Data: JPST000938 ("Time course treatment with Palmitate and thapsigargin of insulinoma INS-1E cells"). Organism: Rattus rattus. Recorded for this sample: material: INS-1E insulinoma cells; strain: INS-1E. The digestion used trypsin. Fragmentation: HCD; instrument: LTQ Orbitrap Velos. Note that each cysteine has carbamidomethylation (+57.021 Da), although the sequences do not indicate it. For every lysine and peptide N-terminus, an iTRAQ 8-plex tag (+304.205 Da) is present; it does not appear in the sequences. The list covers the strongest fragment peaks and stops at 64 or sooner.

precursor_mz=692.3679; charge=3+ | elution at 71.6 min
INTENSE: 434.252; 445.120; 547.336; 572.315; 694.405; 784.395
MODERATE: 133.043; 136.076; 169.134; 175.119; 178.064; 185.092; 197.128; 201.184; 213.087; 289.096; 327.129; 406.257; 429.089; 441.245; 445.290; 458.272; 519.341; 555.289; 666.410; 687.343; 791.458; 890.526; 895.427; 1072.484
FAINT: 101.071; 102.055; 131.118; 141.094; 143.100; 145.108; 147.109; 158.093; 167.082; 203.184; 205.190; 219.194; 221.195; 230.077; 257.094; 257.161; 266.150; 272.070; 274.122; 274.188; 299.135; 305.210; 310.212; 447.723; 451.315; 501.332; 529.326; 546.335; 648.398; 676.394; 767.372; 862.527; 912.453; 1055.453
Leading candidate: ELFPVLCQPDNPSVR
Estimated confidence: high, 99%
Modifications: only the fixed ones; Formula: C85[13C]7H147N24[15N]O27S; Share of listed intensity explained: 73%; Backbone bonds with an ion: 13 of 14; Source protein: ATP-dependent RNA helicase DHX8 (Dhx8, A0A0G2K283); Residues: 117-131; Neutral mass: 2074.082 Da
Annotated peaks: b3 = 694.405 | b1 = 434.252 | b2 = 547.336 | y5 = 572.315 | y7 = 784.395 | y4 = 458.272 | a3 = 666.410 | internal PV-CO = 169.134 | y1 = 175.119 | Imm-C(cam) = 133.043 | internal PV = 197.128 | b5 = 890.526 | a2 = 519.341 | y4-NH3 = 441.245 | y5-NH3 = 555.289 | internal PDN = 327.129 | internal CQ = 289.096 | y6 = 687.343 | y8-NH3 = 895.427 | b4 = 791.458 | a1 = 406.257 | internal PD = 213.087 | y9 = 1072.484 | internal PS = 185.092 | b3-H2O = 676.394 | y8 = 912.453 | Imm-Q = 101.071 | intact tag = 305.210 | a5 = 862.527 | y1-NH3 = 158.093 | internal LC = 274.122 | y7-NH3 = 767.372 | b2-H2O = 529.326 | internal PVL = 310.212 | y9-NH3 = 1055.453 | y2 = 274.188 | internal NPS = 299.135 | y8-H2O²⁺ = 447.723 | y2-NH3 = 257.161 | Imm-E = 102.055 | internal PS-H2O = 167.082 | internal DN = 230.077